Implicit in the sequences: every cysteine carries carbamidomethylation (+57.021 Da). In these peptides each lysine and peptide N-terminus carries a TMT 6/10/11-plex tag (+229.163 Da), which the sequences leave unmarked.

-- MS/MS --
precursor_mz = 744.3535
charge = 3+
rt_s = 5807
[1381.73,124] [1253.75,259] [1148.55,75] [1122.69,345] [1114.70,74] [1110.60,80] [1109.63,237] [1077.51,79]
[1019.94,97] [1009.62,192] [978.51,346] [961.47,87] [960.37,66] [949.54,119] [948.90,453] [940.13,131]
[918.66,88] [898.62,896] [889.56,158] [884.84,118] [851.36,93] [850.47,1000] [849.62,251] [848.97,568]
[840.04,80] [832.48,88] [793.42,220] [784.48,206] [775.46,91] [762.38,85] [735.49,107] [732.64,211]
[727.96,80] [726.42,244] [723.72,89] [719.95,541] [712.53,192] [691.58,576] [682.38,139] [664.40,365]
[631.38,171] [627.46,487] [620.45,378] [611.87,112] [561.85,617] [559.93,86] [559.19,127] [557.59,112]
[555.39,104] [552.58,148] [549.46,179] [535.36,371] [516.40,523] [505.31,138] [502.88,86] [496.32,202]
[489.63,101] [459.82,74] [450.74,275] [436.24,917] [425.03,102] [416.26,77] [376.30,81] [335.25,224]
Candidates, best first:
1. GYVAAGTCLMQGEEVTCR: almost certain, 99%
Mods: only the fixed ones | Formula: C89[13C]4H152N25[15N]O31S3 | Error: +0.1 ppm | Bond coverage: 12 of 17 | Organism: Homo sapiens | Observed mass: 2230.039 Da
Ion assignments:
335.25,y2
436.24,y3
535.36,y4
549.46,b3
555.39,y9++
561.85,b9++
611.87,y10++
620.45,b4
627.46,b10++
664.40,y5
691.58,b11++ or b5
719.95,b12++
775.46,y6-H2O or b13-H2O++
784.48,b13++
793.42,y6
832.48,y7-H2O
840.04,b14-H2O++
848.97,b14++
849.62,b7
850.47,y7
851.36,y7 M+1
889.56,b15-H2O++
898.62,b15++
940.13,b16-H2O++
948.90,b16++
960.37,y8-H2O
961.47,y8-NH3
978.51,y8
1009.62,b8
1109.63,y9
1110.60,y9 M+1
1122.69,b9
1253.75,b10
1381.73,b11

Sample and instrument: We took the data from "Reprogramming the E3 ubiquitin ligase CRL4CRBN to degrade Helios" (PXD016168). The sample analysed here came from Homo sapiens. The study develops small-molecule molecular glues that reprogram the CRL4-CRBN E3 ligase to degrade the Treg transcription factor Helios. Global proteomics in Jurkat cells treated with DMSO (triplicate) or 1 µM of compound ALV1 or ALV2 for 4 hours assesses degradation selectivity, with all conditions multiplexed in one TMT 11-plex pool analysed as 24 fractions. Protease: trypsin. Mass spectrometer Orbitrap Fusion Lumos, fragmentation CID. The fragment scans are low resolution (about ±0.5 m/z).